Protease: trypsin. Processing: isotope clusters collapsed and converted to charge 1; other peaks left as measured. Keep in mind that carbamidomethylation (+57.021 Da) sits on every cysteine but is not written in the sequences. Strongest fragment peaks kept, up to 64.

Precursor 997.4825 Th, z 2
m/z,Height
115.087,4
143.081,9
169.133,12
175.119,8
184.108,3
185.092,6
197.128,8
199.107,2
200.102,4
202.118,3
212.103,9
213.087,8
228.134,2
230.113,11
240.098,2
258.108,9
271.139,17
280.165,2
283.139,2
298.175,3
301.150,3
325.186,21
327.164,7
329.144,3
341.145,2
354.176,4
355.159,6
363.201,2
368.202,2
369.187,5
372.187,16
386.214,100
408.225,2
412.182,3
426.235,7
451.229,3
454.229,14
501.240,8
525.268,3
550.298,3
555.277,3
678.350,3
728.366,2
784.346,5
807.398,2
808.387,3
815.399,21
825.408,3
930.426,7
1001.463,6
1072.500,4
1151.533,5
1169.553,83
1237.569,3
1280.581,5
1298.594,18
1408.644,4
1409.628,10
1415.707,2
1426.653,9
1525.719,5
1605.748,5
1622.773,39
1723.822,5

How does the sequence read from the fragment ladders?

Precursor m/z 997.4825, charge 2+, neutral mass 1992.950 Da.

y-ion series, C-terminus onward, starting at 19.018 (water plus a proton):
y1 175.119: +156.101 = R
y3 386.214: +211.095 = a gap (could be N + P, in either order)
y4 501.240: +115.026 = D
y6 728.366: +227.126 = a gap (could be A + R, or L/I + N, or Q + V, in either order)
y7 815.399: +87.033 = S
y8 930.426: +115.027 = D
y9 1001.463: +71.037 = A
y10 1072.500: +71.037 = A
y11 1169.553: +97.053 = P
y12 1298.594: +129.041 = E
y13 1426.653: +128.059 = Q
y14 1525.719: +99.066 = V
y15 1622.773: +97.054 = P
y16 1723.822: +101.049 = T
Intact peptide (MH+) less the final y ion: 270.14 = a gap (could be N + R, in either order)

b fragments, read from the N-terminus, starting with one proton (1.007):
b2 143.081: +142.074 = maybe A + A
b3 271.139: +128.058 = Q
b4 372.187: +101.048 = T
b(n) 825.408: +453.221 = an unread stretch

That gives {142.074}QTPVQEPAADS{227.126}D{211.095}R; these steps do not settle the rest.

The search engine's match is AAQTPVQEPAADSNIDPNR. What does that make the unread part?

142.074: AA, 142.074 by calculation
227.126: NI, 227.127 by calculation
211.095: PN, 211.096 by calculation
Total: 1992.950 Da calculated, 1992.950 Da from the precursor.

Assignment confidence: 99%
Matched peaks: {"386.214": "y(3)", "1169.553": "y(11)", "1622.773": "y(15)", "325.186": "int. PVQ", "815.399": "y(7)", "1298.594": "y(12)", "271.139": "b(3)", "372.187": "b(4)", "454.229": "int. PVQE", "169.133": "int. PV-CO", "230.113": "int. QT", "1409.628": "y(13)-NH3", "143.081": "b(2)", "1426.653": "y(13)", "258.108": "int. QE", "212.103": "int. PN", "175.119": "y(1)", "213.087": "int. DP", "197.128": "int. PV", "501.240": "y(4)", "426.235": "int. QTPV", "930.426": "y(8)", "327.164": "int. QTP", "185.092": "int. DP-CO", "1001.463": "y(9)", "355.159": "b(4)-NH3", "1605.748": "y(15)-NH3", "369.187": "y(3)-NH3", "1723.822": "y(16)", "1280.581": "y(12)-H2O", "1151.533": "y(11)-H2O", "1525.719": "y(14)", "1408.644": "y(13)-H2O", "354.176": "b(4)-H2O", "115.087": "a(2)", "1072.500": "y(10)", "200.102": "int. AQ", "678.350": "b(7)-H2O", "301.150": "int. AQT", "451.229": "b(5)-H2O", "825.408": "b(8)", "550.298": "b(6)-H2O", "298.175": "int. TPV", "184.108": "int. PN-CO", "202.118": "int. QT-CO", "808.387": "b(8)-NH3", "368.202": "y(3)-H2O", "199.107": "int. TP", "280.165": "int. TPV-H2O", "228.134": "int. VQ", "807.398": "b(8)-H2O", "728.366": "y(6)", "240.098": "int. QE-H2O", "283.139": "int. AQT-H2O"}